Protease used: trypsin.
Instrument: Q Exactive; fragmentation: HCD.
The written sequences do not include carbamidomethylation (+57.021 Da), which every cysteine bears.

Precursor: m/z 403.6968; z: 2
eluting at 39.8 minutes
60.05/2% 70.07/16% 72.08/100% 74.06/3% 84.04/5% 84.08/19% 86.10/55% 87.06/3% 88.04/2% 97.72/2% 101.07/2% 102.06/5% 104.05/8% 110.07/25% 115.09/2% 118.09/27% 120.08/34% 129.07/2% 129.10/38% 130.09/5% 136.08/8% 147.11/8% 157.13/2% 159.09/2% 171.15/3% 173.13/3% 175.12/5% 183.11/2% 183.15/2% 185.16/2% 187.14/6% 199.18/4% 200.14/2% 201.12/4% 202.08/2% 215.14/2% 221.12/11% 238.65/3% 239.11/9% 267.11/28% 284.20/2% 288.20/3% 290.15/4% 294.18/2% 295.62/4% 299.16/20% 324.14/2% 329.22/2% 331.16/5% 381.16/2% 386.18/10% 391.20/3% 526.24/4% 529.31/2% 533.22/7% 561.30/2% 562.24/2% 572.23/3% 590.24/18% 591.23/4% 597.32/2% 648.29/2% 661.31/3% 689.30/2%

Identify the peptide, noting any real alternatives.
HTFM(ox)GVV
Conf.: 0.95

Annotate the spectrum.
[(72.08, "Imm-V"), (74.06, "Imm-T"), (104.05, "Imm-M"), (110.07, "Imm-H"), (118.09, "y(1)"), (120.08, "Imm-F"), (239.11, "b(2)"), (267.11, "b(4)^2"), (295.62, "b(5)^2"), (386.18, "b(3)"), (526.24, "b(5)-CH4SO"), (533.22, "b(4)"), (572.23, "b(5)-H2O"), (590.24, "b(5)"), (661.31, "a(6)"), (689.30, "b(6)")]